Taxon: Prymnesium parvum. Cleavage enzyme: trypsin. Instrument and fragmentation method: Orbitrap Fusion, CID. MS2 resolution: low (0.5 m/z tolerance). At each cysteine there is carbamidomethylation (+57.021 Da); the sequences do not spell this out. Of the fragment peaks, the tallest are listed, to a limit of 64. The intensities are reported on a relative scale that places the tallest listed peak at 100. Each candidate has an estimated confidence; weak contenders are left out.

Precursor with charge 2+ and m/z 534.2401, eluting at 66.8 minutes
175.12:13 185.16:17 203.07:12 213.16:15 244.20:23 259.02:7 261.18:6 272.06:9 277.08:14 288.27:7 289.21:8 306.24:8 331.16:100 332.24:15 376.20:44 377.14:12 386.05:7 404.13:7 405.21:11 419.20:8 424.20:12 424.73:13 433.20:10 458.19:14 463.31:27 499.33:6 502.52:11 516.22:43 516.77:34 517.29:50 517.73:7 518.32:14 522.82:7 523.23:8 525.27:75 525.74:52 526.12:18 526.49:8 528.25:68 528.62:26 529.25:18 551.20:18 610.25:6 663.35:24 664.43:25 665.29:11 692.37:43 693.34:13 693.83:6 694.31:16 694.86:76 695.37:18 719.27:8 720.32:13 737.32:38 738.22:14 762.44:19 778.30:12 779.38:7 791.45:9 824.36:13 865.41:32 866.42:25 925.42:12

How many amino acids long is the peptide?
Peptide length = 9 residues.

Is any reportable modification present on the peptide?
Modifications to report: none.

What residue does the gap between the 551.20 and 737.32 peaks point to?
The difference is 186.12, which corresponds to tryptophan (W), residue mass 186.08.

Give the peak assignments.
y(2)+ +PK: 244.20
y(3)+ +S: 331.16
y(4)+ +W: 517.29
y(4)++: 259.02
y(5)+ +F: 664.43
y(6)+ +N: 778.30
y(7)+ +S: 865.41
y(7)++: 433.20
b(2)+ +DS: 203.07
b(4)+ +SN: 404.13
b(5)+ +F: 551.20
b(6)+ +W: 737.32
b(7)+ +S: 824.36
y(4)-H2O+: 499.33
b(2)-H2O+: 185.16
b(3)-H2O+: 272.06
b(4)-H2O+: 386.05
b(6)-H2O+: 719.27
b(6)-NH3+: 720.32
a(2)+: 175.12
a(5)+: 523.23
precursor-H2O++: 525.27
y(5)+ isotope: 665.29
b(6)+ isotope: 738.22
y(6)+ isotope: 779.38

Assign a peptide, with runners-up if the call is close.
#1 DSSNFWSPK [very high]